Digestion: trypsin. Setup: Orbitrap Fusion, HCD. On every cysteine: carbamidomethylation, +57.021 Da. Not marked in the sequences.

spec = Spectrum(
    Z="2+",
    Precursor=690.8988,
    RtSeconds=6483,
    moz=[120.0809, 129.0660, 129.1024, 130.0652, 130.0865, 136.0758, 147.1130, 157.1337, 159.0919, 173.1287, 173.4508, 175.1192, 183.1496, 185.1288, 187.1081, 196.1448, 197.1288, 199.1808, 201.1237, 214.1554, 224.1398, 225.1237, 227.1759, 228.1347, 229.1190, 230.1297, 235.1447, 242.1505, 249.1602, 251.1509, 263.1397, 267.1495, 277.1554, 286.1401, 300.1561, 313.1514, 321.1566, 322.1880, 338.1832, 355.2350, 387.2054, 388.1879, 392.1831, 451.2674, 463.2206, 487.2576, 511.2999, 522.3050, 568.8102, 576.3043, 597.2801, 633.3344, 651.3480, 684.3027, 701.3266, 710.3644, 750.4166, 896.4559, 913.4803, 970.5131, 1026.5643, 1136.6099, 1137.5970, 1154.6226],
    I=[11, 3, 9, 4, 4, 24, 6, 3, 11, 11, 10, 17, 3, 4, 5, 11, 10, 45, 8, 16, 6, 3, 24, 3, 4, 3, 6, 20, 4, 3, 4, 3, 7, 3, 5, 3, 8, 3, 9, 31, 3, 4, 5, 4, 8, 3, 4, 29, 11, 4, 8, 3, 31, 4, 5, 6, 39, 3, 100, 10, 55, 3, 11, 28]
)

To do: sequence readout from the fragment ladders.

For precursor m/z 690.8988 and charge 2+: neutral mass 1379.783 Da.

y-ion ladder, read starting at the C-terminus, from H2O plus a proton (19.018):
y1 175.1192: +156.1014 = R
y2 338.1832: +163.0640 = Y
y3 451.2674: +113.0842 = L/I
y4 522.3050: +71.0376 = A
y5 651.3480: +129.0430 = E
y6 750.4166: +99.0686 = V
y7 913.4803: +163.0637 = Y
y8 1026.5643: +113.0840 = L/I
y9 1154.6226: +128.0583 = Q
From the last y ion to the whole peptide (MH+): 226.17 = a gap consistent with L/I + L/I

b ladder from the N-terminus, baseline proton = 1.007:
b2 227.1759: +226.1686 = a gap consistent with L/I + L/I
b3 355.2350: +128.0591 = Q

Reading, N- to C-terminus: [226.1686]QLYVEALYR (unresolved stretches are given as masses). Mass does not tell L from I, so L stands for either.

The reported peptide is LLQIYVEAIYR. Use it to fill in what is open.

LL accounts for the 226.1686 gap (calc. 226.168).
Peptide mass: 1379.781 Da (calculated).

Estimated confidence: 0.99
Interpreted peaks: 136.0758 is immonium Y; 157.1337 is int. AI-CO; 175.1192 is y1; 185.1288 is int. AI; 199.1808 is a2; 201.1237 is int. VE-CO; 214.1554 is int. LQ-CO; 227.1759 is b2; 229.1190 is int. VE; 235.1447 is int. YV-CO; 242.1505 is int. LQ; 249.1602 is int. IY-CO; 263.1397 is int. YV; 277.1554 is int. IY; 300.1561 is int. VEA; 321.1566 is y2-NH3; 338.1832 is y2; 355.2350 is b3; 392.1831 is int. YVE; 451.2674 is y3; 463.2206 is int. YVEA; 522.3050 is y4; 568.8102 is y9-H2O^2; 633.3344 is y5-H2O; 651.3480 is y5; 750.4166 is y6; 896.4559 is y7-NH3; 913.4803 is y7; 1026.5643 is y8; 1136.6099 is y9-H2O; 1137.5970 is y9-NH3; 1154.6226 is y9